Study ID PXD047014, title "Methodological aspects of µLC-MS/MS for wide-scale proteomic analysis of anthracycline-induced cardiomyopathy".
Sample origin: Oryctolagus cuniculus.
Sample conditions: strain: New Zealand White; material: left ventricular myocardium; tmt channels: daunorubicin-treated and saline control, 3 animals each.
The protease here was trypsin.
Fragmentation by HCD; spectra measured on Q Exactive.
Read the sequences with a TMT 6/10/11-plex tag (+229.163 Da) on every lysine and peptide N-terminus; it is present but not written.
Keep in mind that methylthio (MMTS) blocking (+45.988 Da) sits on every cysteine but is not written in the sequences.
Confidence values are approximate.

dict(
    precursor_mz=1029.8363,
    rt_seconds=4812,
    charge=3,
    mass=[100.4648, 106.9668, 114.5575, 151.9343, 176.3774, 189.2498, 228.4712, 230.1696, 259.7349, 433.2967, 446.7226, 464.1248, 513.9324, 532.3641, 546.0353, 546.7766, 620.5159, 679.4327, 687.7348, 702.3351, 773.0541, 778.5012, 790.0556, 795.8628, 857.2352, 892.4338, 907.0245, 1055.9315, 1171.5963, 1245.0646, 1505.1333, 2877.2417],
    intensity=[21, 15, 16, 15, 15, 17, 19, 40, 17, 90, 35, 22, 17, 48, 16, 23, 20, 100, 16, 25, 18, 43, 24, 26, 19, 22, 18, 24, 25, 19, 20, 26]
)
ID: REDFDVEPADADGACQDSLVFVGK
Confidence: 0.90
Also possible: none
Modified residues: only the fixed ones
Molecular formula: C127[13C]8H209N31[15N]2O45S2
Calculated mass: 3086.4731 Da
From protein: Complement C1s (C1S, G1T7G7)
Species: Oryctolagus cuniculus
Measured neutral mass: 3086.487 Da
Residues the ladder does not order: R1-D5, V6-D10, A11-L19, G23-K24
Fragment annotation: y2 433.2967, y3 532.3641, y4 679.4327, y5 778.5012, b5 892.4338, b5(2+) 446.7226, b10(2+) 702.3351, int. ACQD 464.1248, whole tag 230.1696